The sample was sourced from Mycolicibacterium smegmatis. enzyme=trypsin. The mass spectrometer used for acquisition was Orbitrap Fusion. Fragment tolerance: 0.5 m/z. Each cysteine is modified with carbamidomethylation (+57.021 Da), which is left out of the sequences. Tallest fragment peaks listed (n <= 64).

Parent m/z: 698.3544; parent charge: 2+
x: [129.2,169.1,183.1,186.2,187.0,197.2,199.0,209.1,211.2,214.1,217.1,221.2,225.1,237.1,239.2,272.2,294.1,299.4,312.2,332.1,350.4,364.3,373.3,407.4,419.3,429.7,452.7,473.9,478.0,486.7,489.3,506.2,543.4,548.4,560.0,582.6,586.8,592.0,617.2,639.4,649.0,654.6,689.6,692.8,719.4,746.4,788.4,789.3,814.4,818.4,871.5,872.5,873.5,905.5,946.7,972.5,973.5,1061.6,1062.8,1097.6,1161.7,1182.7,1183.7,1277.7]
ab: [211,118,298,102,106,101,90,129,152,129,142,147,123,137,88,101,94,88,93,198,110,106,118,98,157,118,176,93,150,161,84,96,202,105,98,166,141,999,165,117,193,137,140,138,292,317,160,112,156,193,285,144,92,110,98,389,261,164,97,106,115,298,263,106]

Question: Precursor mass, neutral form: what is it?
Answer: Neutral mass: 1394.694 Da; formula: (m/z − 1.00728) × 2.

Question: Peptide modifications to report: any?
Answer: Negative.

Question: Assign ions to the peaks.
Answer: y2 = 272.2 | y3 = 419.3 | y4 = 548.4 | y6 = 814.4 | y7 = 871.5 | y8 = 972.5 | y9++ = 543.4 | y10 = 1182.7 | y10++ = 592.0 | y11++ = 649.0 | b2 = 214.1 | b7 = 719.4 | b2-NH3 = 197.2 | a2 = 186.2 | parent-H2O++ = 689.6 | y7 isotope = 872.5 | y8 isotope = 973.5 | y10 isotope = 1183.7

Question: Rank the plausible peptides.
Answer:
* VNPLTGHEEFPR 0.99

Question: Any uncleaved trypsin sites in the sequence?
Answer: Zero missed sites.

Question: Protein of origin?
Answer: NAD(+) diphosphatase (MSMEG_1946, A0QTS4), residues 156 to 167.

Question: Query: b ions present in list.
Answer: b2 and b7.

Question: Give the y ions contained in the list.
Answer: y2, y3, y4, y6, y7, y8, y9, y10 and y11.